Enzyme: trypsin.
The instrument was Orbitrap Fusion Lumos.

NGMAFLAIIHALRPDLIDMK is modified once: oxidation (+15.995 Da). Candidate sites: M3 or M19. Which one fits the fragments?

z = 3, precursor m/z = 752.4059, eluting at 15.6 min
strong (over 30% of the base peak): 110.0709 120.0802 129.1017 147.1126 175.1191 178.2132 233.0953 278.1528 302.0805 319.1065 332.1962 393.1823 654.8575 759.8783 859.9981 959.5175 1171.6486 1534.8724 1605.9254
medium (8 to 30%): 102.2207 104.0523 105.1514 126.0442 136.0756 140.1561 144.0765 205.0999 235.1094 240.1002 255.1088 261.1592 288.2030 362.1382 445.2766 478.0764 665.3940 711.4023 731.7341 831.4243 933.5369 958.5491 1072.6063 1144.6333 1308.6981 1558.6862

The site that agrees with y2 at 278.1528, y15++ at 859.9981 and y14 at 1605.9254 is M3 and not M19. So it is M3: NGM(+15.99)AFLAIIHALRPDLIDMK.

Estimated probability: 99%
Ions assigned: y1 at 147.1126 | y2 at 278.1528 | y3 at 393.1823 | y7 at 831.4243 | y10 at 1171.6486 | y11 at 1308.6981 | y11++ at 654.8575 | y12++ at 711.4023 | y13 at 1534.8724 | y14 at 1605.9254 | y15++ at 859.9981 | y16++ at 933.5369 | b3 at 319.1065 | y1-H2O at 129.1017 | b3-CH4SO at 255.1088 | b3-NH3 at 302.0805 | a2 at 144.0765 | internal-FL at 261.1592 | internal-AFL at 332.1962 | internal-FLAI at 445.2766 | immonium M at 104.0523 | immonium H at 110.0709 | immonium F at 120.0802